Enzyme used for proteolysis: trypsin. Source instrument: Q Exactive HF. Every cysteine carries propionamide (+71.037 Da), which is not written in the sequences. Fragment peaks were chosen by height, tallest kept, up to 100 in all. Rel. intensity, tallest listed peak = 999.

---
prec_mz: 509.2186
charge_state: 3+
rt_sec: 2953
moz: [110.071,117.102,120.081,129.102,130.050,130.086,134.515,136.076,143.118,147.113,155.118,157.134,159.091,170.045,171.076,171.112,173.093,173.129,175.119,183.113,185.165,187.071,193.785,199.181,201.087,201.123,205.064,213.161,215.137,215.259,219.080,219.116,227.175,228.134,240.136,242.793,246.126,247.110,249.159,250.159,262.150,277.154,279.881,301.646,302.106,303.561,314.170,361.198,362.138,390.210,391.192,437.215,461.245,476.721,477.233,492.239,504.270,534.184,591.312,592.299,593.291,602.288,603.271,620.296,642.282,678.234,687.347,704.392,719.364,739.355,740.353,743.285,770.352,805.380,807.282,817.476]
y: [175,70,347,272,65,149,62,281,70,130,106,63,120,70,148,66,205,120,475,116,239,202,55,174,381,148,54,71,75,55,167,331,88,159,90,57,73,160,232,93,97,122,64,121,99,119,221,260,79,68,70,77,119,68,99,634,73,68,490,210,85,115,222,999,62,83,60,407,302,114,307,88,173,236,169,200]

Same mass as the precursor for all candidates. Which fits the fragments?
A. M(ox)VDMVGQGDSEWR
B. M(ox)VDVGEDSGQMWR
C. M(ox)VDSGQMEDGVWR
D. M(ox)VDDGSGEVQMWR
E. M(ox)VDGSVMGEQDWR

D, M(ox)VDDGSGEVQMWR. A count of matched b and y ions gives 4 for A, 6 for B, 4 for C, 10 for D and 4 for E.

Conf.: almost certain, 99%
Assignments: 175.119: y1, 361.198: y2, 492.239: y3, 620.296: y4, 719.364: y5, 247.110: b2, 362.138: b3, 534.184: b5, 678.234: b7, 807.282: b8, 602.288: y4-H2O, 603.271: y4-NH3, 183.113: b2-CH4SO, 743.285: b8-CH4SO, 219.116: a2, 159.091: imm. W